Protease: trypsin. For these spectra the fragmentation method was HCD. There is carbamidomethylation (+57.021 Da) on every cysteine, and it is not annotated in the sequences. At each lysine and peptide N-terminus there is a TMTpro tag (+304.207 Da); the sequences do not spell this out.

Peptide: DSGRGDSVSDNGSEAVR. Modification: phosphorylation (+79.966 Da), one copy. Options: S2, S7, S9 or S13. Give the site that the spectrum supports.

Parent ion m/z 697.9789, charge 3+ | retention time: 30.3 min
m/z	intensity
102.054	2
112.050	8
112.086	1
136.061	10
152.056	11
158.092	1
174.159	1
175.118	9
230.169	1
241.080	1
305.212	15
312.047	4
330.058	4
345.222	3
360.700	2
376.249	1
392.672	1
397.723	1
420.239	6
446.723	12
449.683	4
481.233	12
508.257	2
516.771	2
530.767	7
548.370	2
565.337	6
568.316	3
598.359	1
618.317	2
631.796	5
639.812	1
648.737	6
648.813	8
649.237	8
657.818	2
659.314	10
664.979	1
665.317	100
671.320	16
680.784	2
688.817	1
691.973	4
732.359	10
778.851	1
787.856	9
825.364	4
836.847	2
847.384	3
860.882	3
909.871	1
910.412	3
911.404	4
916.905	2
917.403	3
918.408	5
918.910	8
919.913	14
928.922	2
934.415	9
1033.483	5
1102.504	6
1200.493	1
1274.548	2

Site = S7; peptide = DSGRGDS[+79.9663]VSDNGSEAVR. The signal assigned to y9 at 934.415 and y10 at 1033.483 is compatible with S7 and not with S9. S7, not S2, is consistent with b4++ at 360.700 and b6++ at 446.723. There is a fit between y7 at 732.359, y9 at 934.415 and y10 at 1033.483 and S7, and none between y7 at 732.359, y9 at 934.415 and y10 at 1033.483 and S13.

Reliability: very strong
Explained peaks:
mz,ion
102.054,Imm-E
112.086,Imm-R-NH3
158.092,y1-NH3
175.118,y1
305.212,cleaved tag
345.222,y3
360.700,b4++
420.239,b1
446.723,b6++
481.233,b7-H3PO4++
530.767,b8-H3PO4++
618.317,y6
631.796,b10-H3PO4++
665.317,p-H3PO4+++
680.784,b10++
688.817,b11-H3PO4++
691.973,p-H2O+++
732.359,y7
787.856,y16-H3PO4++
825.364,b14-H3PO4++
836.847,y16++
847.384,y8
860.882,b15-H3PO4++
909.871,b15++
910.412,b16-H3PO4++
934.415,y9
1033.483,y10
1102.504,y11-H3PO4
1274.548,y13-H3PO4